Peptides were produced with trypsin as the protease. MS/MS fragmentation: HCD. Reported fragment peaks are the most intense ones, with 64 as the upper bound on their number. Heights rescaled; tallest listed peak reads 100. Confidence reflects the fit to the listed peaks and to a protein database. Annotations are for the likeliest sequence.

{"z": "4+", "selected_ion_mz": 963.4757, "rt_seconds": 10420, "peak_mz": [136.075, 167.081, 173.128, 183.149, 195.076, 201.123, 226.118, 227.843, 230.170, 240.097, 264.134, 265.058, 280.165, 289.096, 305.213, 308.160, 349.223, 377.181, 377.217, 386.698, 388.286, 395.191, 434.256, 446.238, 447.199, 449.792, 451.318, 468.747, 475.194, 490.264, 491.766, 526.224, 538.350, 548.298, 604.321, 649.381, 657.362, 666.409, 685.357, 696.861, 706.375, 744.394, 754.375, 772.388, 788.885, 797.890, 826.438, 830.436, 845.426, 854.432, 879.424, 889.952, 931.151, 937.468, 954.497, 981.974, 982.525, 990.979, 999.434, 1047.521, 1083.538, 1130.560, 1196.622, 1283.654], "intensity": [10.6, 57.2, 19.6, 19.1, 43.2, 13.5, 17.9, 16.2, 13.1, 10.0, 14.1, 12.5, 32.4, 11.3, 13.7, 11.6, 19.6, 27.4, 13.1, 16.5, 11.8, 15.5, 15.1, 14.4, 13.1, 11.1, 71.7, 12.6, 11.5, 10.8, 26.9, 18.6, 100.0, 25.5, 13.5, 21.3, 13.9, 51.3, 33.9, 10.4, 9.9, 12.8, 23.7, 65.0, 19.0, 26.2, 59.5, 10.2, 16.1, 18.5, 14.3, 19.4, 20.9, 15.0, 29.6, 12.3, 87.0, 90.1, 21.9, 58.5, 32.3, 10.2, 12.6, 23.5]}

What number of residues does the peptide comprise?
It has 29 residues.

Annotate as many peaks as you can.
y1 451.318, y2 538.350, y3 666.409, y4 826.438, y5 954.497, y6 1083.538, y7 1196.622, y8 1283.654, y12++ 879.424, b1 434.256, b2 548.298, b3 685.357, b4 772.388, b4++ 386.698, b6 982.525, b6++ 491.766, b8++ 604.321, b10++ 696.861, b11++ 754.375, b12++ 797.890, b13++ 854.432, b14++ 889.952, b16++ 990.979, b17++ 1047.521, y3-NH3 649.381, y5-NH3 937.468, y5-H2O++ 468.747, y12-H3PO4++ 830.436, b12-H2O++ 788.885, b13-H2O++ 845.426, b16-H2O++ 981.974, b19-H3PO4++ 1130.560, a3 657.362, a4 744.394, internal SI-CO 173.128, internal SI 201.123, internal PQ 226.118, internal PS(+79.97) 265.058, internal QC(+57.02) 289.096, internal LPS(+79.97)P 475.194, internal PQGQD 526.224, cleaved tag 305.213

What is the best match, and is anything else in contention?
(+304.21)-ENHSPLPQGQDSIASDLPS(+79.97)PISLEQC(+57.02)QSK(+304.21) (very high)

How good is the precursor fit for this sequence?
The mass error is -0.1 ppm, as the calculated m/z is 963.4758.

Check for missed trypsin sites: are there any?
None present.

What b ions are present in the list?
b1, b2, b3, b4, b6, b8, b10, b11, b12, b13, b14, b16 and b17.